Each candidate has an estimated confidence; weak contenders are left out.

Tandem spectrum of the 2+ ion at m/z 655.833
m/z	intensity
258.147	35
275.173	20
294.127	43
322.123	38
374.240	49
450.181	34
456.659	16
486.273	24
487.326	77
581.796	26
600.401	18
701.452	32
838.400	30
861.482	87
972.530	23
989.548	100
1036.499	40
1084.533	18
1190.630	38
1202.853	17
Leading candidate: C[Propionamide]FQC[Carbamidomethyl]TLLVQK (confidence 75%) or none of these (confidence 25%)
Measured neutral mass: 1309.651 Da
Fragment annotation:
258.147	y_2-NH3
275.173	y_2
294.127	a_2
322.123	b_2
374.240	y_3
450.181	b_3
486.273	y_8-H2O²⁺
487.326	y_4
600.401	y_5
701.452	y_6
861.482	y_7
972.530	y_8-NH3
989.548	y_8
1036.499	b_8

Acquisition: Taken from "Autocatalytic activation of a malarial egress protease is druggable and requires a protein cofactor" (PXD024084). Sample from Plasmodium falciparum 3D7. Conditions of this sample: material: schizonts (in human erythrocytes); extract: anti-HA immunoprecipitate, SDS-PAGE gel band; fraction: gel band A. The sample was digested using trypsin. Instrument: Orbitrap Fusion Lumos; fragmentation: CID.